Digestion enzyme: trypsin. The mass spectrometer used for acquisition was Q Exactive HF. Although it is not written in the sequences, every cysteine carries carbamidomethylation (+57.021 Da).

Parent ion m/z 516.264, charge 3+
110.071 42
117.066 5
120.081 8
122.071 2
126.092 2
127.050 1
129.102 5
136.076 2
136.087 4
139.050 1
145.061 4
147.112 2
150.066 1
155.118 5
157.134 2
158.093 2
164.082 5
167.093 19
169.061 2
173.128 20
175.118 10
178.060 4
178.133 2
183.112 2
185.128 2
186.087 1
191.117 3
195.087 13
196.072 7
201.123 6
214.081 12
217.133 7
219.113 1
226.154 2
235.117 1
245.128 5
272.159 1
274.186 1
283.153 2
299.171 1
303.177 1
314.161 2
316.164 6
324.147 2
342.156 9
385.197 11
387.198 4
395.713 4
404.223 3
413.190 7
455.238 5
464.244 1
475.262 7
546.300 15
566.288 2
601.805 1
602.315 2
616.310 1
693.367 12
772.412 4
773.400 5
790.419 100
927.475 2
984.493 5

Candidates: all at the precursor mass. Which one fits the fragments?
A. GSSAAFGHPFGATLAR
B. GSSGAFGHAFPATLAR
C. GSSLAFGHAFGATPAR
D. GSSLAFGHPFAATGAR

Final answer: D, GSSLAFGHPFAATGAR. Match counts for b and y ions: 2 for A, 2 for B, 9 for C and 14 for D.

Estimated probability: 0.99
Identified fragments:
- imm(H), 110.071
- a2+, 117.066
- imm(F), 120.081
- b2-H2O+, 127.050
- b2+, 145.061
- LA-CO internal, 157.134
- y1-NH3+, 158.093
- GH-CO internal, 167.093
- SL-CO internal, 173.128
- y1+, 175.118
- SL-H2O internal, 183.112
- LA internal, 185.128
- AF-CO internal, 191.117
- GH internal, 195.087
- SL internal, 201.123
- b3-H2O+, 214.081
- PF-CO internal, 217.133
- AF internal, 219.113
- HP internal, 235.117
- PF internal, 245.128
- SLA internal, 272.159
- y3+, 303.177
- PFA internal, 316.164
- FGH internal, 342.156
- y4-NH3+, 387.198
- y8++, 395.713
- y4+, 404.223
- AFGH internal, 413.190
- y9-H2O++, 455.238
- y9++, 464.244
- y5+, 475.262
- y6+, 546.300
- y11++, 566.288
- y12++, 601.805
- y7+, 693.367
- y8-H2O+, 772.412
- y8+, 790.419
- y9+, 927.475
- y10+, 984.493